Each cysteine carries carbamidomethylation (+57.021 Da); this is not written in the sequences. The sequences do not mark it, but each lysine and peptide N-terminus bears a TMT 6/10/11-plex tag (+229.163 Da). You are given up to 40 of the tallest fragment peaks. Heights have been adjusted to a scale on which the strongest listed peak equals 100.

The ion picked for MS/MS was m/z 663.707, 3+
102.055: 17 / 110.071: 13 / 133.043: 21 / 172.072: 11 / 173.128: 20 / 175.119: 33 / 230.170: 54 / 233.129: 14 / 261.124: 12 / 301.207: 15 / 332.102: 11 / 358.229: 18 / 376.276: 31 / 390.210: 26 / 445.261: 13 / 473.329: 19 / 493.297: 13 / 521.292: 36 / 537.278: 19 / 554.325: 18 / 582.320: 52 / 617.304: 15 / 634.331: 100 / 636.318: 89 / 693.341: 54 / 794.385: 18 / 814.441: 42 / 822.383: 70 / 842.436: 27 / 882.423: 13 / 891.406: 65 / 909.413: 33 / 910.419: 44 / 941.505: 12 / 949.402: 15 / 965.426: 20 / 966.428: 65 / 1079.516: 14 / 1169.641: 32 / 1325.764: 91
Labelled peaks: 102.055 immonium E, 110.071 immonium H, 230.170 whole tag, 376.276 y1, 445.261 b2, 554.325 a3, 582.320 b3, 634.331 b9-NH3²⁺, 814.441 a5, 842.436 b5, 941.505 b6
Top candidate: SQHPYVLTEDTLK
Confidence: 0.85
Runners-up: QSHPYVLTEDTLK (prob. 0.05)
Formula: C84[13C]8H147N19[15N]2O27 | Monoisotopic mass: 1988.0984 Da | Matched intensity: 30% | Bonds covered: 5 of 12 | Source protein: Collagen alpha-3(VI) chain (COL6A3, P12111) | Position in protein: 1919-1931 | Species: Homo sapiens

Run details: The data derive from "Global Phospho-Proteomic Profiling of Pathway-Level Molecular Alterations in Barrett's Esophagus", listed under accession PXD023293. This one is from Homo sapiens. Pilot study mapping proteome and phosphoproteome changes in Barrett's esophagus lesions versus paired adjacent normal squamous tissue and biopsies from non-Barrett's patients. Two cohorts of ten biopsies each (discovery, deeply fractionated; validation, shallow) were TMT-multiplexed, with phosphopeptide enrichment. Recorded for this sample: material: esophageal biopsy; multiplexed: Barrett's esophagus, paired adjacent normal and non-Barrett's control biopsies. The digest was prepared with trypsin. Which instrument? Q Exactive HF-X. Charge deconvolution was applied to those fragments whose charge was readable.